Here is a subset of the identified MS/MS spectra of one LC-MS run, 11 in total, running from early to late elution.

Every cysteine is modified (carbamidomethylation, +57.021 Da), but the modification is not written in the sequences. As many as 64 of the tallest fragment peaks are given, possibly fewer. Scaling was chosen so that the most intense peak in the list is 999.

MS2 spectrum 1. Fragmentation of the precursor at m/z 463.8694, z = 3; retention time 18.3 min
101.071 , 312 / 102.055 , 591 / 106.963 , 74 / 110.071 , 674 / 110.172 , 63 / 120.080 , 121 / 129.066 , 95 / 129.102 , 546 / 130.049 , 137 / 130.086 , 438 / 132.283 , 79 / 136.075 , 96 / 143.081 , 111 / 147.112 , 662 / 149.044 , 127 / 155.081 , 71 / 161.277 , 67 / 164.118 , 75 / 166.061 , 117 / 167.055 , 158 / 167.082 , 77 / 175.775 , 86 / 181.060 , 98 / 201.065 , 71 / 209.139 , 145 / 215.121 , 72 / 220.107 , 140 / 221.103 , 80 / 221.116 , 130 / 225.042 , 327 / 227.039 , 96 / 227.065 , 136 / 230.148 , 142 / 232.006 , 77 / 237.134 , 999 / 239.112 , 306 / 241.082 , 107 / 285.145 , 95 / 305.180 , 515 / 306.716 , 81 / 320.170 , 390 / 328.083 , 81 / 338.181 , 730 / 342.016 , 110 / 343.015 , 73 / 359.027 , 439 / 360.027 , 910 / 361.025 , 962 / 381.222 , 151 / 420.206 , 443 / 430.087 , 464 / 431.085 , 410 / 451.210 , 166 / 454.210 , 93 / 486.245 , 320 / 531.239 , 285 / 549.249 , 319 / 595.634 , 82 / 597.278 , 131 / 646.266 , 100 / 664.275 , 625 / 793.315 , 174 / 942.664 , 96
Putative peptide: VHTMQEDEDGTK, probability 99%
Calculated monoisotopic mass: 1388.5878 Da; Cleavages seen: 8 of 11
Peaks accounted for: 237.13 is b2; 338.18 is b3; 110.07 is H immonium; 147.11 is y1; 664.28 is y6; 102.06 is E immonium; 129.10 is y1-H2O; 305.18 is y3; 420.21 is y4; 130.09 is y1-NH3; 320.17 is b3-H2O; 549.25 is y5; 101.07 is Q immonium; 239.11 is internal HT; 531.24 is y5-H2O; 793.32 is y7; 451.21 is b4-H2O; 209.14 is a2; 230.15 is y2-H2O; 597.28 is b5; 646.27 is y6-H2O; 221.10 is internal HT-H2O

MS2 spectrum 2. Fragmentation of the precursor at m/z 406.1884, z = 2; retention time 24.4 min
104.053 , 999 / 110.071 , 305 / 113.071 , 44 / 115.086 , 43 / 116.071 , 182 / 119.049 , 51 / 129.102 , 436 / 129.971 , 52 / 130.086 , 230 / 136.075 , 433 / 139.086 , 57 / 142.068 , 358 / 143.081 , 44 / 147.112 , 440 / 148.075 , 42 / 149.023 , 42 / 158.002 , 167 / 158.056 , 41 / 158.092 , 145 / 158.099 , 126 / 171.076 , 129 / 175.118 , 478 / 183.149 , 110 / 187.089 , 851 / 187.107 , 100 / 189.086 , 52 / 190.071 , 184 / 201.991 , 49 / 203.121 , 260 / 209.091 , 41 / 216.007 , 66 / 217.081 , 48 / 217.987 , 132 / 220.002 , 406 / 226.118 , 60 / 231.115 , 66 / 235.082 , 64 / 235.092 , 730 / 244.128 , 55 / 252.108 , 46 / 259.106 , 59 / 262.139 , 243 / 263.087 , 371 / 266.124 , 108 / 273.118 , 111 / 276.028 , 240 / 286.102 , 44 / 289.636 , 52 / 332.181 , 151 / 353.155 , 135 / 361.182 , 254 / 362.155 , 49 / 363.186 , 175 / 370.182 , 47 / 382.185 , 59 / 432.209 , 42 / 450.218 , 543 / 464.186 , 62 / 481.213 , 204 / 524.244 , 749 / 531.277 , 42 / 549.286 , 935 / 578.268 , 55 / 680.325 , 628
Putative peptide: MMVSTDK, probability 99%
Calculated monoisotopic mass: 810.3616 Da; Cleavages seen: 6 of 6
Peaks accounted for: 104.05 is M immonium; 549.29 is y5; 235.09 is a2; 680.33 is y6; 450.22 is y4; 147.11 is y1; 129.10 is y1-H2O; 263.09 is b2; 203.12 is internal MV-CO; 262.14 is y2; 130.09 is y1-NH3; 363.19 is y3; 171.08 is internal ST-H2O; 187.11 is internal VS; 231.12 is internal MV; 244.13 is y2-H2O; 189.09 is internal ST; 362.16 is b3; 217.08 is internal TD; 531.28 is y5-H2O; 432.21 is y4-H2O

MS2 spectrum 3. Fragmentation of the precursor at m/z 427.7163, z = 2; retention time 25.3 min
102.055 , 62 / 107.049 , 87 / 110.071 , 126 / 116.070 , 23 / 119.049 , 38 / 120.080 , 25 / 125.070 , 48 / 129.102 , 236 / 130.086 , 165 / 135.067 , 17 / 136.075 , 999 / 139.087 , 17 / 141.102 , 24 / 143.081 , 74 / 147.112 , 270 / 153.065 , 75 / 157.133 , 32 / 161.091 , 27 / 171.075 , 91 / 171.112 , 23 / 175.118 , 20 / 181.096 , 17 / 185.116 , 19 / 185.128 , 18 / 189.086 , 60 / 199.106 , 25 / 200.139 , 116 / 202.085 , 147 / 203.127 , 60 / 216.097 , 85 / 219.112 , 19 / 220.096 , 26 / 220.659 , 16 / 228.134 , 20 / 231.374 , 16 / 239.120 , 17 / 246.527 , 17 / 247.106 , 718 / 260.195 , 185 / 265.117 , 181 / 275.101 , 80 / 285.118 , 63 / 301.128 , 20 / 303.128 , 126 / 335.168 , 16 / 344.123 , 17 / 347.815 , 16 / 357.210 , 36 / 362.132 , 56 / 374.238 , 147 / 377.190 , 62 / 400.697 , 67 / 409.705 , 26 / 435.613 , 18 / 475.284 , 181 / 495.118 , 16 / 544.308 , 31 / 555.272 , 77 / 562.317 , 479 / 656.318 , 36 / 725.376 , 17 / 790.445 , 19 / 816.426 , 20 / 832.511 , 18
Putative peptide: EYSTNIK, probability 99%
Calculated monoisotopic mass: 853.4181 Da; Cleavages seen: 6 of 6
Peaks accounted for: 136.08 is Y immonium; 562.32 is y5; 147.11 is y1; 129.10 is y1-H2O; 260.20 is y2; 475.28 is y4; 265.12 is a2; 130.09 is y1-NH3; 374.24 is y3; 303.13 is internal STN; 200.14 is internal NI-CO; 171.08 is internal ST-H2O; 216.10 is internal TN; 275.10 is b2-H2O; 285.12 is internal STN-H2O; 102.06 is a1; 189.09 is internal ST; 362.13 is b3-H2O; 357.21 is y3-NH3; 544.31 is y5-H2O; 161.09 is internal ST-CO; 228.13 is internal NI; 725.38 is y6

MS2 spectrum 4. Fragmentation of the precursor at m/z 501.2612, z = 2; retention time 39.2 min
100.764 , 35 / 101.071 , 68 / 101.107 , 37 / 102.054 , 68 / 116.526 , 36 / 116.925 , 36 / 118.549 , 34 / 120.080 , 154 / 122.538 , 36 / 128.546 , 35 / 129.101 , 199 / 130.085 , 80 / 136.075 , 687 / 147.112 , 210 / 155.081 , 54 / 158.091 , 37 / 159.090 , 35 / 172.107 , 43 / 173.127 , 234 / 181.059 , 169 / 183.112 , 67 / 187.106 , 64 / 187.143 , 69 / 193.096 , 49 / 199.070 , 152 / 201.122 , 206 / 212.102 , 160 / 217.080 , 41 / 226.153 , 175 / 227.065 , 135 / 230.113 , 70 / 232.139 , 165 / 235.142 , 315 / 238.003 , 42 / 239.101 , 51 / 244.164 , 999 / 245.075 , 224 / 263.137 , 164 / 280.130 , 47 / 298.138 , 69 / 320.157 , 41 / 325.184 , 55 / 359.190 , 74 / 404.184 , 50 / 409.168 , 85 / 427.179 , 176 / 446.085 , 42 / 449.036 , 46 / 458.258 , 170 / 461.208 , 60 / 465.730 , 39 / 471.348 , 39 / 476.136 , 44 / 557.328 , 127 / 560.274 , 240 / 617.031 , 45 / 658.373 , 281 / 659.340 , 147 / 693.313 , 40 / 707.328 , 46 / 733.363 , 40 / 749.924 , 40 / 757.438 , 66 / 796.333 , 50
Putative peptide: EDVTVVDPK, probability 99%
Calculated monoisotopic mass: 1000.5077 Da; Cleavages seen: 7 of 8
Peaks accounted for: 244.16 is y2; 658.37 is y6; 245.08 is b2; 147.11 is y1; 129.10 is y1-H2O; 427.18 is b4-H2O; 226.15 is y2-H2O; 458.26 is y4; 227.07 is b2-H2O; 557.33 is y5; 130.09 is y1-NH3; 359.19 is y3; 102.05 is a1; 757.44 is y7; 217.08 is a2; 101.11 is K immonium

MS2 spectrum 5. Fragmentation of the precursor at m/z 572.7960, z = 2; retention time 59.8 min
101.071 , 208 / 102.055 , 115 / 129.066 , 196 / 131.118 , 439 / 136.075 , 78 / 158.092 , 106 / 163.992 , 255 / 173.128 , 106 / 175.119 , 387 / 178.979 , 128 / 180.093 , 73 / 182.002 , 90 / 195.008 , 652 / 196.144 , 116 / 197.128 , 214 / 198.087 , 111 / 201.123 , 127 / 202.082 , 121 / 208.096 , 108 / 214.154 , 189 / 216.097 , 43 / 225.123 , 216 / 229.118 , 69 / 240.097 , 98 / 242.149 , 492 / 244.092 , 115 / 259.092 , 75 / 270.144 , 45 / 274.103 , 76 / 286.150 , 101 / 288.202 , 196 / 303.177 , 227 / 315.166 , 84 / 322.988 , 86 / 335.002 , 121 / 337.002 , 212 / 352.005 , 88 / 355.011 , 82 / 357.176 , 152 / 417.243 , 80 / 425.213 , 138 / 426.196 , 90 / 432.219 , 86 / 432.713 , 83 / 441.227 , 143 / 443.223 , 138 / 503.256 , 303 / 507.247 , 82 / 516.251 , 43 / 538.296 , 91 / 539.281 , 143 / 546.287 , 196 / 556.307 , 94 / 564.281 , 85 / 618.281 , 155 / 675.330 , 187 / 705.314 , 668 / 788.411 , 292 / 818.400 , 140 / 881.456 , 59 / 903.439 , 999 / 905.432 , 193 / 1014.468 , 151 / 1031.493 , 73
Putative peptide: QDLIEEELR, probability 99%
Calculated monoisotopic mass: 1143.5772 Da; Cleavages seen: 7 of 8
Peaks accounted for: 175.12 is y1; 788.41 is y6; 101.07 is a1; 288.20 is y2; 546.29 is y4; 675.33 is y5; 357.18 is b3; 244.09 is b2; 102.06 is E immonium; 158.09 is y1-NH3; 564.28 is p-NH3++; 417.24 is y3; 216.10 is a2
Looks chimeric with: QISNLQQSISDAEQR (3+), giving 242.15 is b2; 303.18 is y2; 432.22 is y3; 443.22 is b4; 503.26 is y4; 556.31 is b5; 618.28 is y5; 705.31 is y6; 818.40 is y7; 905.43 is y8

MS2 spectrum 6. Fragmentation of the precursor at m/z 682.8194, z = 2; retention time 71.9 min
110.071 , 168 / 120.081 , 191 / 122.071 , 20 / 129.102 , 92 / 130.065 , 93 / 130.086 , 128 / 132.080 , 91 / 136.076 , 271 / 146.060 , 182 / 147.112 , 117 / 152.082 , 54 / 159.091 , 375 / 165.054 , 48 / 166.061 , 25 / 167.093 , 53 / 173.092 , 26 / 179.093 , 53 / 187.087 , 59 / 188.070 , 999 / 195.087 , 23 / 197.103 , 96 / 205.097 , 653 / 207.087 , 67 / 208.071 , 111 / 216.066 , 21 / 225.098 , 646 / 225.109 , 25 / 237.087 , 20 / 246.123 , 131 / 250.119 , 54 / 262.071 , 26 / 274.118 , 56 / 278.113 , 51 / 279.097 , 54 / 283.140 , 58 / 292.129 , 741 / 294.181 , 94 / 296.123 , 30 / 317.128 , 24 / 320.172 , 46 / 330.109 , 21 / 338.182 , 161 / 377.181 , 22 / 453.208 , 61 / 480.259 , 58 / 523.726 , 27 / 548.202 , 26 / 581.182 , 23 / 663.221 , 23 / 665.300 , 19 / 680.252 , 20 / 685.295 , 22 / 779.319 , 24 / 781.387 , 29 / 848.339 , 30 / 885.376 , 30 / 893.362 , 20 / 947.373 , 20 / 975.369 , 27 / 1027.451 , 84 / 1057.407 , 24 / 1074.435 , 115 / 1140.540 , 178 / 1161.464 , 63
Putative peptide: SHLDMTAEWFK, probability 99%
Calculated monoisotopic mass: 1363.6231 Da; Cleavages seen: 8 of 10
Peaks accounted for: 225.10 is b2; 159.09 is W immonium; 120.08 is F immonium; 1140.54 is y9; 110.07 is H immonium; 338.18 is b3; 130.09 is y1-NH3; 147.11 is y1; 197.10 is a2; 294.18 is y2; 129.10 is y1-H2O; 1027.45 is y8; 207.09 is b2-H2O; 453.21 is b4; 480.26 is y3; 320.17 is b3-H2O; 885.38 is b8; 781.39 is y6; 685.30 is b6

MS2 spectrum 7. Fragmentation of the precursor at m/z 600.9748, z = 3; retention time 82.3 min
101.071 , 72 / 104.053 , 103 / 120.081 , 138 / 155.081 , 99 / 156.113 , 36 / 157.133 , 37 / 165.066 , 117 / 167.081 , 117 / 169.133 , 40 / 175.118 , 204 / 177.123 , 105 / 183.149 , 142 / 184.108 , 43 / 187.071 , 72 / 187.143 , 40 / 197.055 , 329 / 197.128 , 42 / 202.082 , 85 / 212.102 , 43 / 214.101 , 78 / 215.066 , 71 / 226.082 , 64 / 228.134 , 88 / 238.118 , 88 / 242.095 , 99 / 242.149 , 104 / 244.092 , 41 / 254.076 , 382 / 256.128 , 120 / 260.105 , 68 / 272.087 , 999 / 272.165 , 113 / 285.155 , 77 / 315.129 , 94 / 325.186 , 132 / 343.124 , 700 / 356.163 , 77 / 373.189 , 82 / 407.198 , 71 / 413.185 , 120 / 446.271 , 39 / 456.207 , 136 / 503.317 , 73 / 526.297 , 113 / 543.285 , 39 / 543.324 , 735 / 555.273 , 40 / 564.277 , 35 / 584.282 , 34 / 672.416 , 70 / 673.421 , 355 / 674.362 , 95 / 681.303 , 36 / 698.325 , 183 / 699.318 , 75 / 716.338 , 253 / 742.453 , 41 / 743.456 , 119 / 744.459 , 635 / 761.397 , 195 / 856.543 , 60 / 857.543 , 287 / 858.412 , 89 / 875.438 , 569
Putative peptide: QMLGATNPLNSMPGTIR, probability 99%
Calculated monoisotopic mass: 1799.9022 Da; Cleavages seen: 9 of 16
Peaks accounted for: 543.32 is y5; 875.44 is y8; 716.34 is b7; 175.12 is y1; 761.40 is y7; 698.33 is b7-H2O; 325.19 is internal NPL; 256.13 is internal PGT; 413.19 is b4-NH3; 272.17 is y5++; 526.30 is y5-NH3; 242.15 is internal LGA; 104.05 is M immonium; 242.10 is b2-H2O; 674.36 is y6; 858.41 is y8-NH3; 238.12 is internal PGT-H2O; 373.19 is b3; 356.16 is b3-NH3; 101.07 is a1; 260.11 is b2; 446.27 is y4; 584.28 is b6-H2O

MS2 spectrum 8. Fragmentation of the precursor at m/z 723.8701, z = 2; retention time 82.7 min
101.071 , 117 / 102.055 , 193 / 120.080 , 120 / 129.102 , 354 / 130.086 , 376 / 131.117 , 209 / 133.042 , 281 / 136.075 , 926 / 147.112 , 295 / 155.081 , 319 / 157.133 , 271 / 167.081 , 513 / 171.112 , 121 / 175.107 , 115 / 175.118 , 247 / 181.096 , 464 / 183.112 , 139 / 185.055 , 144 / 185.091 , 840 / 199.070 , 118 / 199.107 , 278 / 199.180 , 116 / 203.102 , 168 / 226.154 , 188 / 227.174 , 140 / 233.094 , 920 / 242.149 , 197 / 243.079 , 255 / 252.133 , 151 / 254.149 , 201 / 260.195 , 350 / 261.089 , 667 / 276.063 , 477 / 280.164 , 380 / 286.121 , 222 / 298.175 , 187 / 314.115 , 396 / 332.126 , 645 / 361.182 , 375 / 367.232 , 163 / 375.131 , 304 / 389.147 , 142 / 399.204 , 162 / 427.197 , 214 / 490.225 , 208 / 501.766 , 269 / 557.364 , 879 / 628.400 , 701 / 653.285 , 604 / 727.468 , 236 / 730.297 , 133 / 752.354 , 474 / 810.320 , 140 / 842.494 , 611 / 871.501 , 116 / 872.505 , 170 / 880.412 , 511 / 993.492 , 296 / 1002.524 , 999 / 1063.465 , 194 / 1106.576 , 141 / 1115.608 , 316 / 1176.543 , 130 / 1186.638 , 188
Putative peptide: EMALCDVAPTVLK, probability 99%
Calculated monoisotopic mass: 1445.7258 Da; Cleavages seen: 9 of 12
Peaks accounted for: 1002.52 is y9; 233.09 is a2; 557.36 is y5; 628.40 is y6; 261.09 is b2; 332.13 is b3; 842.49 is y8; 276.06 is internal CD; 181.10 is internal PT-H2O; 314.12 is b3-H2O; 280.16 is internal PTV-H2O; 130.09 is y1-NH3; 129.10 is y1-H2O; 260.20 is y2; 1115.61 is y10; 375.13 is internal CDV; 147.11 is y1; 133.04 is C(cam) immonium; 199.11 is internal PT; 501.77 is y9++; 243.08 is b2-H2O; 727.47 is y7; 427.20 is b4-H2O; 102.06 is a1; 1186.64 is y11; 298.18 is internal PTV; 389.15 is internal LCD; 171.11 is internal VA

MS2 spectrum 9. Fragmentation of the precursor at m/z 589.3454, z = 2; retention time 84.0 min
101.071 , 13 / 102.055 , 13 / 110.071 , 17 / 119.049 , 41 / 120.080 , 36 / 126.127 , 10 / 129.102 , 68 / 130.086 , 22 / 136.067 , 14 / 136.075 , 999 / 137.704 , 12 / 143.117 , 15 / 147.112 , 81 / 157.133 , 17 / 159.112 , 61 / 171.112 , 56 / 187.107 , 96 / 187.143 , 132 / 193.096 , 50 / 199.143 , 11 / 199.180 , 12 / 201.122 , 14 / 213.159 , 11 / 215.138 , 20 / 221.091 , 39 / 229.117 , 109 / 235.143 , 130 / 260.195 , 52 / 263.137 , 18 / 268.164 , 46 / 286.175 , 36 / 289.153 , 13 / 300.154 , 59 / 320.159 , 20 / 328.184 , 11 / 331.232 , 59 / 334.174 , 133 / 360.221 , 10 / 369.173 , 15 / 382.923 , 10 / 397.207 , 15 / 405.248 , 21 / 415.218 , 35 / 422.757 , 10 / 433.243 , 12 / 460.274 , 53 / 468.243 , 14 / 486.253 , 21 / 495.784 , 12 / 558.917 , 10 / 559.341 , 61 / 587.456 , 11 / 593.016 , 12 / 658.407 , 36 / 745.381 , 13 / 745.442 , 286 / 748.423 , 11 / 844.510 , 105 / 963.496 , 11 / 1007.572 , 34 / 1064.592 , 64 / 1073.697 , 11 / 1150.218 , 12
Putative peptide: LGYVSVVEALK, probability 99%
Calculated monoisotopic mass: 1176.6754 Da; Cleavages seen: 10 of 10
Peaks accounted for: 136.08 is Y immonium; 745.44 is y7; 334.17 is b3; 235.14 is internal YV-CO; 229.12 is internal VE; 844.51 is y8; 187.11 is internal VS; 147.11 is y1; 129.10 is y1-H2O; 1064.59 is y10; 559.34 is y5; 159.11 is internal VS-CO; 331.23 is y3; 300.15 is internal VEA; 171.11 is b2; 460.27 is y4; 260.20 is y2; 193.10 is internal GY-CO; 268.16 is internal VSV-H2O; 221.09 is internal GY; 286.18 is internal VSV; 658.41 is y6; 415.22 is internal SVVE; 1007.57 is y9; 130.09 is y1-NH3; 405.25 is a4; 320.16 is internal GYV; 263.14 is internal YV; 143.12 is a2; 201.12 is internal VE-CO; 102.06 is E immonium; 433.24 is b4; 199.14 is internal VV; 328.18 is internal VVE; 422.76 is y8++

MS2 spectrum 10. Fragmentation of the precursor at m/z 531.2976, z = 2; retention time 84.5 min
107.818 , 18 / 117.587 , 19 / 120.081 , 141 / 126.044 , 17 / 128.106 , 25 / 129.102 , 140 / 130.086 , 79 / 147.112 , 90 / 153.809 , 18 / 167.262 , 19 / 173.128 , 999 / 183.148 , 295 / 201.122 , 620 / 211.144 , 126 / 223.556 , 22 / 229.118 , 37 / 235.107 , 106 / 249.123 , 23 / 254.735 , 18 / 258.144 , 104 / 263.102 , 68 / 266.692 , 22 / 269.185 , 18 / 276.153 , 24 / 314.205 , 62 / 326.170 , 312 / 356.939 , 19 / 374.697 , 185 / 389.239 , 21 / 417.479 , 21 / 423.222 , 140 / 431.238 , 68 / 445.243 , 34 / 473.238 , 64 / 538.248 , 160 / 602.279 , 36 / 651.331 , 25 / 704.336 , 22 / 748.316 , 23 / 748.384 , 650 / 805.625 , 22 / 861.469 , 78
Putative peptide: SLIPIDFEK, probability 99%
Calculated monoisotopic mass: 1060.5805 Da; Cleavages seen: 7 of 8
Peaks accounted for: 173.13 is a2; 748.38 is y6; 201.12 is b2; 326.17 is y5++; 183.15 is internal IP-CO; 374.70 is y6++; 538.25 is y4; 120.08 is F immonium; 423.22 is y3; 129.10 is y1-H2O; 211.14 is internal IP; 235.11 is internal DF-CO; 258.14 is y2-H2O; 147.11 is y1; 130.09 is y1-NH3; 861.47 is y7; 431.24 is y7++; 263.10 is internal DF; 473.24 is internal PIDF; 314.21 is b3; 229.12 is internal ID; 602.28 is internal PIDFE; 651.33 is y5; 276.15 is y2

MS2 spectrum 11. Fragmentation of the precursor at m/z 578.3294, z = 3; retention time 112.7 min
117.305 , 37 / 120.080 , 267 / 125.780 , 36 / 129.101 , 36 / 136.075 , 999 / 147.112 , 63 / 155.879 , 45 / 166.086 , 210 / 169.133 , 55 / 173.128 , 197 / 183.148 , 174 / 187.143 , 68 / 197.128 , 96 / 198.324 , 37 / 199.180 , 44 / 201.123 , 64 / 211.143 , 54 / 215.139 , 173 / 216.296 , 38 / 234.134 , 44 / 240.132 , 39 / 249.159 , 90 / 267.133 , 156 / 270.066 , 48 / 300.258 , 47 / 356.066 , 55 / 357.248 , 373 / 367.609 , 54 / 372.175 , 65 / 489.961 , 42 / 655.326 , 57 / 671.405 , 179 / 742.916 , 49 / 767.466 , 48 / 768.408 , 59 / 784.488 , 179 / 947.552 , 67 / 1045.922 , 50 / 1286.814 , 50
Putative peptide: ITSLEEIYLNSLPIK, probability 90%
Calculated monoisotopic mass: 1731.9659 Da; Cleavages seen: 6 of 14
Peaks accounted for: 136.08 is Y immonium; 357.25 is y3; 173.13 is internal SL-CO; 671.41 is y6; 784.49 is y7; 183.15 is internal LP-CO; 215.14 is b2; 197.13 is b2-H2O; 187.14 is a2; 947.55 is y8; 372.18 is internal LEE; 201.12 is internal SL; 147.11 is y1; 768.41 is b7-H2O; 655.33 is b6-H2O; 211.14 is internal LP; 767.47 is y7-NH3; 129.10 is y1-H2O

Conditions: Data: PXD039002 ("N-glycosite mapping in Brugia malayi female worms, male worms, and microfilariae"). Sample organism: Brugia malayi. The study maps N-linked glycosylation sites across the proteome of the filarial parasite Brugia malayi at three host stages: adult female worms, adult male worms and microfilariae. Tryptic peptides were deglycosylated with PNGase F in 18O water, either without enrichment (total) or after Fbs1-GYR enrichment of N-glycopeptides. Each stage sample was a pooled lysate analysed in technical triplicate. Protease for the digest: trypsin. The instrument was Q Exactive, and the fragmentation method was HCD.